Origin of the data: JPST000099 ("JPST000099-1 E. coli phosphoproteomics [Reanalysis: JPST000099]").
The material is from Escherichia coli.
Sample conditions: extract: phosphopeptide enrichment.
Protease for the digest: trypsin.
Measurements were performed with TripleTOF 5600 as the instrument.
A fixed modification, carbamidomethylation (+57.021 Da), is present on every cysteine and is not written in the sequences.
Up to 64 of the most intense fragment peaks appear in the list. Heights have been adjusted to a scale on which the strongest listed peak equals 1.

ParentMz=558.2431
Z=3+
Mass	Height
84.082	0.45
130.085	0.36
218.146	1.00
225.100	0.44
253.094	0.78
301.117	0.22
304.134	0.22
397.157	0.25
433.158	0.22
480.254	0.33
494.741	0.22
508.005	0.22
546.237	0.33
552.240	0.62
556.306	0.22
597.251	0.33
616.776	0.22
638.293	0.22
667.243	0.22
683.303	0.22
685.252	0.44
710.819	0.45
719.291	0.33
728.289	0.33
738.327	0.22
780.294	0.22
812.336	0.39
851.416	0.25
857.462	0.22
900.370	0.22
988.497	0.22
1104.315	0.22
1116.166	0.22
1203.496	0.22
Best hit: DHTSDQ(+0.98)LHEEFDAK - 80%
Precursor neutral mass: 1671.707 Da
Fragment matches: 218.146 y2 +AK, 480.254 y4 +FD, 738.327 y6 +EE, 494.741 y8++ +LH, 616.776 y10++ +DQ(+0.98), 710.819 y12++ +TS, 253.094 b2 +DH, 685.252 b6, 728.289 b12++, 130.085 y1-NH3, 667.243 b6-H2O, 719.291 b12-H2O++, 225.100 a2, 552.240 precursor-H2O+++, 433.158 internal TSDQ(+0.98), 84.082 imm(K-NH3)